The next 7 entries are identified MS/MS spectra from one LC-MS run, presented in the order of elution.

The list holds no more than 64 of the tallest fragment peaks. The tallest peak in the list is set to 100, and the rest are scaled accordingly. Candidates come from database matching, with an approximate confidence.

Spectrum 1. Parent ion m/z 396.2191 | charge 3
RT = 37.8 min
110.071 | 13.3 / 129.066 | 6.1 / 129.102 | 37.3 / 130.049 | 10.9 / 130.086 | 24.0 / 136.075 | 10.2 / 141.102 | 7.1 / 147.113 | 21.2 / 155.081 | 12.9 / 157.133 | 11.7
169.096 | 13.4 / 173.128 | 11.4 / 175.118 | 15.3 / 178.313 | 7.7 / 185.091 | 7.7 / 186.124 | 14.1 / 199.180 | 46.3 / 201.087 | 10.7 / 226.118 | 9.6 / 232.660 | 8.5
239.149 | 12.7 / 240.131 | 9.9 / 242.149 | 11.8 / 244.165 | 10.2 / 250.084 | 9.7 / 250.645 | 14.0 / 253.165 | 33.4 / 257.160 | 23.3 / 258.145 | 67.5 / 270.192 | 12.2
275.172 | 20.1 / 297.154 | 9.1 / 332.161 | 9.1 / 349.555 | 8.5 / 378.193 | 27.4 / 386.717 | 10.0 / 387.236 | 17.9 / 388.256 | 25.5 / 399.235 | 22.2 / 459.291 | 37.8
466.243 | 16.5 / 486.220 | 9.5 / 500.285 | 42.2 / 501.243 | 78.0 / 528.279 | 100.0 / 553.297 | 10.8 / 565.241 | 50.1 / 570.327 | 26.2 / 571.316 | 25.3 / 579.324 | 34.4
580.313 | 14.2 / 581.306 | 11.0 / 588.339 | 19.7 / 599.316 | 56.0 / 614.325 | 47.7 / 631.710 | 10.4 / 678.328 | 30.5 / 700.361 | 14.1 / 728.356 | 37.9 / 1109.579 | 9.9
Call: LREEAEALQK
ID confidence: 0.99
Error: +0.1 ppm; Matched intensity: 51%; Precursor neutral mass: 1185.635 Da
Fragment assignments:
147.11	y1
275.17	y2
388.26	y3
459.29	y4
588.34	y5
270.19	b2
399.24	b3
528.28	b4
599.32	b5
728.36	b6
129.10	y1-H2O
130.09	y1-NH3
257.16	y2-H2O
258.15	y2-NH3
570.33	y5-H2O
253.17	b2-NH3
581.31	b5-H2O
500.29	a4
571.32	a5
700.36	a6
201.09	internal-EA
242.15	internal-LQ

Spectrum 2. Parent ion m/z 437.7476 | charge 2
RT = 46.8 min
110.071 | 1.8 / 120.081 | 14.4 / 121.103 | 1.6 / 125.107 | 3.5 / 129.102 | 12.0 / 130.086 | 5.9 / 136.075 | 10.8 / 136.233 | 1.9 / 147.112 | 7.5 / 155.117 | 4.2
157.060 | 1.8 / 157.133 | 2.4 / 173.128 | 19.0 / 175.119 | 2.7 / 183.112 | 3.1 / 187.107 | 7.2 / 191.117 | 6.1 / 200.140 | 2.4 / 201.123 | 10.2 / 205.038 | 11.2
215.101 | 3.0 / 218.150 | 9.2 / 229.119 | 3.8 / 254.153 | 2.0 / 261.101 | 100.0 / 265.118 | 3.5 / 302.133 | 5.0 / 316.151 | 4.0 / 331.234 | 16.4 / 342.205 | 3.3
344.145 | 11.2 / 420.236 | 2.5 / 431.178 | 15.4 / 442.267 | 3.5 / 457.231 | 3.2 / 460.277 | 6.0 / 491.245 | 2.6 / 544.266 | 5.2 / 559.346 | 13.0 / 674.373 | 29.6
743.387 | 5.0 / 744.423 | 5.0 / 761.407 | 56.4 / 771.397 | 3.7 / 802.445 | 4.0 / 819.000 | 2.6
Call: SLDDLLAK
ID confidence: 0.95
Error: -0.1 ppm; Matched intensity: 38%; Precursor neutral mass: 873.481 Da
Fragment assignments:
147.11	y1
218.15	y2
331.23	y3
559.35	y5
674.37	y6
201.12	b2
316.15	b3
431.18	b4
544.27	b5
129.10	y1-H2O
130.09	y1-NH3
200.14	y2-H2O
183.11	b2-H2O
173.13	a2
342.21	internal-DLL
344.15	internal-LDD
457.23	internal-LDDL

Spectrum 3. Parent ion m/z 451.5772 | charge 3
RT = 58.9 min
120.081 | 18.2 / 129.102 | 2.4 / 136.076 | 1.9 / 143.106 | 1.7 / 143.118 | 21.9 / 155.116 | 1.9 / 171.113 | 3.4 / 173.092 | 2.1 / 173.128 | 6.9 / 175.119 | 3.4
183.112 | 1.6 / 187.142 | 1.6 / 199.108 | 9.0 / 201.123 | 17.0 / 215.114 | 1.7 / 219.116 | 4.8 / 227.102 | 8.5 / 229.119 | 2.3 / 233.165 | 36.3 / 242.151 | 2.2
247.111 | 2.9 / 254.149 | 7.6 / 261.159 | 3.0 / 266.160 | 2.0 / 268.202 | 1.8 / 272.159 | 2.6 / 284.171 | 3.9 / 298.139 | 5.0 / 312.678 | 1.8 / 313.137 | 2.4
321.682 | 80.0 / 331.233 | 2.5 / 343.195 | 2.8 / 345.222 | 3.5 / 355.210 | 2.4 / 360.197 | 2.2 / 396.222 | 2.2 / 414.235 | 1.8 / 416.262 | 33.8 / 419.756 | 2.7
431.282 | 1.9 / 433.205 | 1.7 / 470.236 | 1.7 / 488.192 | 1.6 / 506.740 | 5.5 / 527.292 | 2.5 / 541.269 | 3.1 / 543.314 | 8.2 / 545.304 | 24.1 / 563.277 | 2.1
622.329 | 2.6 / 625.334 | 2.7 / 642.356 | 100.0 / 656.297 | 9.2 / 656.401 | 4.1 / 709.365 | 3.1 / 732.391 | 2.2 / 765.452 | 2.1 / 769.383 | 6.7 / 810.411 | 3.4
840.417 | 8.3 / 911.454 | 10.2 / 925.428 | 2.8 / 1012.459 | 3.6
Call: GIATVAAIDADAHK
ID confidence: 0.90
Error: +0.1 ppm; Matched intensity: 15%; Precursor neutral mass: 1351.710 Da
Fragment assignments:
284.17	y2
355.21	y3
470.24	y4
541.27	y5
656.30	y6
769.38	y7
840.42	y8
911.45	y9
171.11	b2
242.15	b3
343.20	b4
129.10	y1-H2O
266.16	y2-H2O
143.12	a2

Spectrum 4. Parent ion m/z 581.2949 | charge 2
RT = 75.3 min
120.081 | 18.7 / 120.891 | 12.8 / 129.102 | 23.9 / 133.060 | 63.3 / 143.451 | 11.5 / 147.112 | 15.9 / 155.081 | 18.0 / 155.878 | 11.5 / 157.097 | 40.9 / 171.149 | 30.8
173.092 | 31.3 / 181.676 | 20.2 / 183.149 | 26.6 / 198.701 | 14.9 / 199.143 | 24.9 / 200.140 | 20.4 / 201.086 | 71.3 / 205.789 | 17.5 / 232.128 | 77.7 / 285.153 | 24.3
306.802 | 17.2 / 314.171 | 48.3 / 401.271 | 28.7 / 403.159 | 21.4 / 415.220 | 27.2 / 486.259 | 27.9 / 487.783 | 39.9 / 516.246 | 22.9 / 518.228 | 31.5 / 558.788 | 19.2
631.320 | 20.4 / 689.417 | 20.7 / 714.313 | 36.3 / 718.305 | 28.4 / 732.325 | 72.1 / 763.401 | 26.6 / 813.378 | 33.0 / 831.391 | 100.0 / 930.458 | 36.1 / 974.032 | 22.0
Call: AEIMASEVVVGG
ID confidence: 0.99
Error: +0.4 ppm; Matched intensity: 59%; Precursor neutral mass: 1160.575 Da
Fragment assignments:
133.06	y2
232.13	y3
201.09	b2
314.17	b3
516.25	b5
732.33	b7
831.39	b8
930.46	b9
714.31	b7-H2O
813.38	b8-H2O
173.09	a2
129.10	internal-VG-CO
157.10	internal-VG
171.15	internal-VV-CO
199.14	internal-VV
415.22	internal-SEVV

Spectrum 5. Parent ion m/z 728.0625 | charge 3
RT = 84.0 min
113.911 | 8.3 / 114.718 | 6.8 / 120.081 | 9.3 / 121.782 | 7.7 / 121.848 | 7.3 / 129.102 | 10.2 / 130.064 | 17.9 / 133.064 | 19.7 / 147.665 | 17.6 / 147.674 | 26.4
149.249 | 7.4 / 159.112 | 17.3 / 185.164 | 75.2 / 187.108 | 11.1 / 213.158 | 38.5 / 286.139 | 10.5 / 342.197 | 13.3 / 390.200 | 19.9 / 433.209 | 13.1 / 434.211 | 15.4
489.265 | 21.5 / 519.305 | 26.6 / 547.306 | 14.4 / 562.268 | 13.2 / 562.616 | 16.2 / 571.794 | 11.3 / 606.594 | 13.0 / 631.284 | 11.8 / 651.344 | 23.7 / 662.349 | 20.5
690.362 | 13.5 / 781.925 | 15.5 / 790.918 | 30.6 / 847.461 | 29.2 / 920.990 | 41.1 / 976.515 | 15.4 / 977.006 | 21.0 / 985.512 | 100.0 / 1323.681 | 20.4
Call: LVEFLEKPHATTDVLVNEK
ID confidence: 0.90
Error: -1.1 ppm; Matched intensity: 63%; Precursor neutral mass: 2181.166 Da
Fragment assignments:
390.20	y3
1323.68	y12
662.35	y12^2
920.99	y16^2
985.51	y17^2
690.36	y18^3
213.16	b2
342.20	b3
489.27	b4
547.31	b9^2
790.92	b14^2
847.46	b15^2
129.10	y1-H2O
976.52	y17-H2O^2
977.01	y17-NH3^2
781.93	b14-H2O^2
185.16	a2
120.08	F immonium

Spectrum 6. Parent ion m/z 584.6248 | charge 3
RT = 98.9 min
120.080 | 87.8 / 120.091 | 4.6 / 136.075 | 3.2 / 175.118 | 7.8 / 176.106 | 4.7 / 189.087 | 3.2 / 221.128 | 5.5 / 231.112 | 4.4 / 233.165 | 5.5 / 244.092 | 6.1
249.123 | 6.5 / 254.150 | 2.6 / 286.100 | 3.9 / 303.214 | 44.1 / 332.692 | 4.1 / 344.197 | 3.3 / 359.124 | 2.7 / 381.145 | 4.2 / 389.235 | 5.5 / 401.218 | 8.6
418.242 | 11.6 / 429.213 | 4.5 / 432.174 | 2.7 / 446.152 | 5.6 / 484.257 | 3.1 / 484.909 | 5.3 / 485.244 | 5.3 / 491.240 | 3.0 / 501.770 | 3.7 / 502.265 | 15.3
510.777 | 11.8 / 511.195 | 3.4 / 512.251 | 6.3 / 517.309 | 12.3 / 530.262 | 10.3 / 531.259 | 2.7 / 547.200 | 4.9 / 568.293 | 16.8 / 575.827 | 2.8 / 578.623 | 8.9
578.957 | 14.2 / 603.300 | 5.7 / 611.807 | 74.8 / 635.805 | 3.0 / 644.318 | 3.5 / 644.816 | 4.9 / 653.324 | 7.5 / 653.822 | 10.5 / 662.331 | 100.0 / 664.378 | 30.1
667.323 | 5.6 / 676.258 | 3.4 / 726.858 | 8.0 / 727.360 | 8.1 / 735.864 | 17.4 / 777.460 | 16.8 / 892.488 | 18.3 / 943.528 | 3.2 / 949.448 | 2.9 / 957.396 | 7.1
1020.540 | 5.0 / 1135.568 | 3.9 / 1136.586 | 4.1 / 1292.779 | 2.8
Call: [-17.0265]-QGLFTSDQDLFVDKR
ID confidence: 0.99
Error: -0.0 ppm; Matched intensity: 86%; Precursor neutral mass: 1750.853 Da
Fragment assignments:
175.12	y1
303.21	y2
418.24	y3
517.31	y4
664.38	y5
332.69	y5^2
777.46	y6
389.24	y6^2
892.49	y7
1020.54	y8
510.78	y8^2
1135.57	y9
568.29	y9^2
611.81	y10^2
662.33	y11^2
735.86	y12^2
429.21	b4
530.26	b5
401.22	y3-NH3
501.77	y8-H2O^2
502.27	y8-NH3^2
653.32	y11-H2O^2
653.82	y11-NH3^2
726.86	y12-H2O^2
512.25	b5-H2O
957.40	b9-H2O
254.15	a3
578.62	prec-H2O^3
189.09	internal-TS
221.13	internal-FT-CO
231.11	internal-FT-H2O
244.09	internal-DQ
249.12	internal-FT
432.17	internal-TSDQ
446.15	internal-SDQD
120.08	F immonium
578.96	prec-H2O^3 M+1
727.36	y12-H2O^2 M+1

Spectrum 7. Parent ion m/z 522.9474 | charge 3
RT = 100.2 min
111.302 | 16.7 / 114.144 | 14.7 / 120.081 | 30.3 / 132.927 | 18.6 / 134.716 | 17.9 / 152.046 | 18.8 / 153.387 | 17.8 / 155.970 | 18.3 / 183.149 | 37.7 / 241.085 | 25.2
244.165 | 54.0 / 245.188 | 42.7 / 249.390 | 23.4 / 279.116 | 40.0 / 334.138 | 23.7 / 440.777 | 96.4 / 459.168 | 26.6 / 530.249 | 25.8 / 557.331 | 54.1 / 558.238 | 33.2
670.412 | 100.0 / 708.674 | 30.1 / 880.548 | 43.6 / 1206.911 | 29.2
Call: EAEEVEPILEALPK
ID confidence: 0.90
Error: +1.0 ppm; Matched intensity: 49%; Precursor neutral mass: 1565.820 Da
Fragment assignments:
244.17	y2
557.33	y5
670.41	y6
880.55	y8
440.78	y8^2
459.17	b4
558.24	b5

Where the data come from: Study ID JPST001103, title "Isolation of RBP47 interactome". The sample comes from Arabidopsis thaliana. Sample details: material: leaf; extract: anti-GFP immunoprecipitate, on-bead tryptic digest. The sample was digested using trypsin. Recorded on LTQ Orbitrap.